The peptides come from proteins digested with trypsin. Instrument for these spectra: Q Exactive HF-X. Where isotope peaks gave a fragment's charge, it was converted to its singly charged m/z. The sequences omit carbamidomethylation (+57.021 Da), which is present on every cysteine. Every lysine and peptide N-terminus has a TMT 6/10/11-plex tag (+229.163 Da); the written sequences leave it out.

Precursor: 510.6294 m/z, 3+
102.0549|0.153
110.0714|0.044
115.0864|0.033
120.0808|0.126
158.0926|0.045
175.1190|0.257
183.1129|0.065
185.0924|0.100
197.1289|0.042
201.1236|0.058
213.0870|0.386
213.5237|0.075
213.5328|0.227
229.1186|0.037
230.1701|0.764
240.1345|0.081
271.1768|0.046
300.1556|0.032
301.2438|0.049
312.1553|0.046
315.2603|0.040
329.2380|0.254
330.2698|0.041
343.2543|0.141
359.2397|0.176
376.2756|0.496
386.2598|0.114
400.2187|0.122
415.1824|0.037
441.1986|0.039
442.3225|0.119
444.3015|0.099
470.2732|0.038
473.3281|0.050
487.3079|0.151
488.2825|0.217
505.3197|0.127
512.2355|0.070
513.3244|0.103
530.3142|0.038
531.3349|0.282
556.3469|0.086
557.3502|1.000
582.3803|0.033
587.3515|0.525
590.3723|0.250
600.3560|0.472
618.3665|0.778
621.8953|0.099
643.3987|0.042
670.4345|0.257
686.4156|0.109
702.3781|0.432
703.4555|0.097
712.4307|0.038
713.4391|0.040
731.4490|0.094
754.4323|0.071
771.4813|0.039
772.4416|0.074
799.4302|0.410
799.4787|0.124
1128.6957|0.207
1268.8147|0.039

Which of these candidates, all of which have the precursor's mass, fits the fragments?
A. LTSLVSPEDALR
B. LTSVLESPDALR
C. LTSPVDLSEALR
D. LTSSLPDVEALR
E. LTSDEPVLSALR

D, which is LTSSLPDVEALR.

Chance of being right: 99%
Assignments: immonium E = 102.0549; y1-17 = 158.0926; y1 = 175.1190; internal SL-18 = 183.1129; internal PD-28 = 185.0924; internal SL = 201.1236; internal PD = 213.0870; internal VE = 229.1186; intact tag = 230.1701; y2-17 = 271.1768; internal VEA = 300.1556; internal PDV = 312.1553; a1 = 315.2603; b1 = 343.2543; y3 = 359.2397; y7^2 = 400.2187; internal DVEA = 415.1824; internal PDVE = 441.1986; b2 = 444.3015; y4-18 = 470.2732; y4 = 488.2825; internal PDVEA = 512.2355; b3-18 = 513.3244; b3 = 531.3349; y5 = 587.3515; a4 = 590.3723; b4-18 = 600.3560; b4 = 618.3665; y6 = 702.3781; a5 = 703.4555; b5-18 = 713.4391; b5 = 731.4490; y7 = 799.4302